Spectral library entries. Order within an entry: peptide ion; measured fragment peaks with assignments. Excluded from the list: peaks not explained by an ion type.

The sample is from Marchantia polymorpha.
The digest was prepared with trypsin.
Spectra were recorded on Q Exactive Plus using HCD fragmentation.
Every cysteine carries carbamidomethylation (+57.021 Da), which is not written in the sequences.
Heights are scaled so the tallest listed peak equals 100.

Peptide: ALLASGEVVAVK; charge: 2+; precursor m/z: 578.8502
```text
972.568 | 34.3 <y10>
859.487 | 65.9 <y9>
788.447 | 66.8 <y8>
701.417 | 18.9 <y7>
515.351 | 7.2 <y5>
477.781 | 7.8 <y10-H2O(2+)>
416.286 | 5.0 <y4>
317.216 | 13.2 <y3>
298.212 | 33.4 <b3>
286.139 | 5.5 <int GEV>
246.181 | 5.7 <y2>
185.128 | 100.0 <b2>
157.133 | 95.2 <a2>
147.112 | 29.3 <y1>
130.086 | 11.5 <y1-NH3>
129.102 | 48.7 <y1-H2O>
102.055 | 8.5 <immonium E>
```
Est. probability: 0.99

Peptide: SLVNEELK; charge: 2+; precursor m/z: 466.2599
```text
844.471 | 1.4 <y7>
731.392 | 51.9 <y6>
714.363 | 1.2 <y6-NH3>
632.323 | 24.3 <y5>
615.294 | 3.4 <y5-NH3>
518.283 | 5.0 <y4>
500.275 | 1.7 <y4-H2O>
486.218 | 3.1 <int NEEL>
472.202 | 6.6 <int VNEE>
397.207 | 2.0 <b4-NH3>
389.237 | 3.3 <y3>
373.134 | 6.7 <int NEE>
372.176 | 1.8 <int EEL>
371.227 | 2.4 <y3-H2O>
366.201 | 1.2 <y6(2+)>
343.160 | 2.6 <int VNE>
260.197 | 9.8 <y2>
259.092 | 2.3 <int EE>
244.092 | 5.0 <int NE>
243.134 | 2.6 <int EL>
242.187 | 1.0 <y2-H2O>
215.139 | 3.4 <int EL-CO>
214.118 | 3.3 <int VN>
213.159 | 1.9 <int LV>
201.123 | 31.5 <b2>
185.164 | 2.9 <int LV-CO>
183.113 | 1.0 <b2-H2O>
173.128 | 100.0 <a2>
147.112 | 7.8 <y1>
130.086 | 3.2 <y1-NH3>
129.102 | 6.1 <y1-H2O>
102.055 | 10.0 <immonium E>
```
Est. probability: 0.99

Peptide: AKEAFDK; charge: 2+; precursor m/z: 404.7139
```text
609.287 | 29.7 <y5>
591.276 | 11.1 <y5-H2O>
480.244 | 10.3 <y4>
409.207 | 6.8 <y3>
396.198 | 4.1 <prec-NH3(2+)>
369.196 | 10.8 <y6(2+)>
360.681 | 7.3 <y6-NH3(2+)>
329.182 | 3.4 <b3>
262.139 | 14.3 <y2>
200.139 | 8.5 <b2>
183.113 | 2.6 <b2-NH3>
147.112 | 29.0 <y1>
130.086 | 12.2 <y1-NH3>
129.102 | 100.0 <y1-H2O>
120.081 | 8.8 <immonium F>
102.055 | 6.1 <immonium E>
```
Est. probability: 0.99

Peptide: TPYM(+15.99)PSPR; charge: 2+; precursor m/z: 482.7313
```text
863.399 | 4.0 <y7>
766.354 | 29.0 <y6>
702.355 | 24.1 <y6-CH4SO>
603.290 | 26.3 <y5>
509.205 | 9.3 <b4>
473.726 | 4.8 <prec-H2O(2+)>
456.256 | 100.0 <y4>
450.731 | 16.1 <prec-CH4SO(2+)>
445.208 | 6.9 <b4-CH4SO>
438.241 | 4.5 <y4-H2O>
432.207 | 62.1 <y7(2+)>
408.159 | 11.7 <int PYM(+15.99)>
400.208 | 19.4 <y7-CH4SO(2+)>
383.679 | 6.9 <y6(2+)>
362.171 | 13.2 <b3>
344.160 | 11.9 <b3-H2O>
302.149 | 4.8 <y5(2+)>
272.172 | 8.7 <y2>
255.145 | 11.1 <y2-NH3>
199.108 | 17.9 <b2>
175.119 | 14.5 <y1>
171.113 | 30.9 <a2>
136.075 | 39.7 <immonium Y>
104.053 | 14.5 <immonium M>
```
Est. probability: 0.99